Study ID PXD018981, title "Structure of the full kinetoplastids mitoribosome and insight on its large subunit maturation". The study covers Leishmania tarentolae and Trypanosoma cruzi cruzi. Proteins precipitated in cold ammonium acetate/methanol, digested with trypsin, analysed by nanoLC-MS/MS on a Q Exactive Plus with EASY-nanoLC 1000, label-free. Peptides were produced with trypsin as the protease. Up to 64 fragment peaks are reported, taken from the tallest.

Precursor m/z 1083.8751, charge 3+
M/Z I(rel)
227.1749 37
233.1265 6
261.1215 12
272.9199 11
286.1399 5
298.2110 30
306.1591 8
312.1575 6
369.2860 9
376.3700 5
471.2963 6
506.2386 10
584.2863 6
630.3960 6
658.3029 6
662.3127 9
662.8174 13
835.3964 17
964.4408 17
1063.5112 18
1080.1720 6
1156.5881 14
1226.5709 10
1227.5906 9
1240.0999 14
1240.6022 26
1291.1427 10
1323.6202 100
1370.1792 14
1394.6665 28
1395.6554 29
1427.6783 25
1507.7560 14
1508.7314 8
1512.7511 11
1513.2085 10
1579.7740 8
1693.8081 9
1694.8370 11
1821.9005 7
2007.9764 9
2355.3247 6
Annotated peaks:
y2 306.1591
y4 506.2386
y7 835.3964
y8 964.4408
y9 1063.5112
y10 1226.5709
y11 1323.6202
y11 2+ 662.3127
y12 1394.6665
y13 1507.7560
y15 1693.8081
y16 1821.9005
y17 2007.9764
y21 2+ 1240.0999
b2 227.1749
b3 298.2110
int. PY-CO 233.1265
int. PY 261.1215
int. AVD 286.1399
y11 2+ 13C 662.8174
y21 2+ 13C 1240.6022
Top hit: LLAVDGTTPSTWWKDALAPYVESIEAEMR (0.99)
Mods: none
Molecular formula: C147H225N35O46S
Monoisotopic mass: 3248.6064 Da
Backbone bonds with an ion: 15 of 28
Order not fixed by the main ion series: V4-T8, P9-W12, D15-A16, S23-E25, A26-E27, M28-R29